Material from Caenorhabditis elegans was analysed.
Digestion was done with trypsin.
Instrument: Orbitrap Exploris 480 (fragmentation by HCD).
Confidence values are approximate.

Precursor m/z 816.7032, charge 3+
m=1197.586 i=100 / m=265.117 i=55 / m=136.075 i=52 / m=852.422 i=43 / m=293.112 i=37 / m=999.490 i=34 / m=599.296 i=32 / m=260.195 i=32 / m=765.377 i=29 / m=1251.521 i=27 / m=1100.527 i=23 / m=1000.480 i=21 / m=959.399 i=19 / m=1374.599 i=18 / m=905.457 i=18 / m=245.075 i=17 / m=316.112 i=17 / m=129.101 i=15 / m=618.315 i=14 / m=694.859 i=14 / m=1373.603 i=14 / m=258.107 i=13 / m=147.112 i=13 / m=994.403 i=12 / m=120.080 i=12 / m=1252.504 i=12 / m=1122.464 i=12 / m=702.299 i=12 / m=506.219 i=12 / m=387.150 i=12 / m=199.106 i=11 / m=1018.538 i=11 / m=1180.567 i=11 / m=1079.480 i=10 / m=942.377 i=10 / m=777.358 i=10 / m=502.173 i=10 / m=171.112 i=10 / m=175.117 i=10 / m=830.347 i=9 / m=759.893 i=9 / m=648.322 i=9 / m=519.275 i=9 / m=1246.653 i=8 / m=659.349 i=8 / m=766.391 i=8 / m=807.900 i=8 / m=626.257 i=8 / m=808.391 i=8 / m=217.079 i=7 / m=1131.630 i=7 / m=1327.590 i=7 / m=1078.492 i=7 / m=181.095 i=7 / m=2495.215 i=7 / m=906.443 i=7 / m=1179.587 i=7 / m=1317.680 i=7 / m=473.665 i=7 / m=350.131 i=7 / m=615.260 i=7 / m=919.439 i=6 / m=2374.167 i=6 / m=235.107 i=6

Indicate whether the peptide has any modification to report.
No.

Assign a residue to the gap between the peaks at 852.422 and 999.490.
That is a gap of 147.068, so it matches phenylalanine (F) (residue mass 147.068).

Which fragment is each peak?
imm. F (120.080) | imm. Y (136.075) | int(PT-CO) (171.112) | y1 (175.117) | int(PT-H2O) (181.095) | int(PT) (199.106) | int(FS) (235.107) | int(QE) (258.107) | a2 (265.117) | b2 (293.112) | b3 (350.131) | int(EGAE) (387.150) | y10^2 (599.296) | y5 (618.315) | b11^2 (626.257) | y6 (765.377) | y7 (852.422) | b9 (994.403) | y8 (999.490) | y19^2 (1078.492) | y9 (1100.527) | b10 (1122.464) | y10-H2O (1179.587) | y10-NH3 (1180.567) | y10 (1197.586) | b11 (1251.521)

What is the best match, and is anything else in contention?
* YEGAEKSDNQEPTFSFTNVER (confidence 99%)